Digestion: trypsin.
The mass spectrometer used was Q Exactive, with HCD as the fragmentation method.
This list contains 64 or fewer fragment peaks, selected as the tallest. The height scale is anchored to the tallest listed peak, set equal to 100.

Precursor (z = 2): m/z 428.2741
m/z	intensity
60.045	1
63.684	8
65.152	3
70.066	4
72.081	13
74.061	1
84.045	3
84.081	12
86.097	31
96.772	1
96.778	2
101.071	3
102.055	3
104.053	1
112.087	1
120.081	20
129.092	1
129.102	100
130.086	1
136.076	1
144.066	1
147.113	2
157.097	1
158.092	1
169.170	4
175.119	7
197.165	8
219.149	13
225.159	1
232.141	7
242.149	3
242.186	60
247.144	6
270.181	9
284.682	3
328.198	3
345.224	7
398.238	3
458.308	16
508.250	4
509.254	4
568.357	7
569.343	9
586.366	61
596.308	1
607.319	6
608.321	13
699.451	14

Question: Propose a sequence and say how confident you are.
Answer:
#1 [Carbamidomethyl]-VIQILGR [probable, 85%]
#2 something unlisted [outside chance, 15%]

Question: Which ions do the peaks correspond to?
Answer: 72.08: Imm-V, 84.05: Imm-Q-NH3, 86.10: Imm-L/I, 101.07: Imm-Q, 112.09: Imm-R-NH3, 129.10: a1, 157.10: b1, 158.09: y1-NH3, 175.12: y1, 232.14: y2, 242.15: int(IQ), 242.19: a2, 270.18: b2, 328.20: y3-NH3, 345.22: y3, 398.24: b3, 458.31: y4, 569.34: y5-NH3, 586.37: y5, 699.45: y6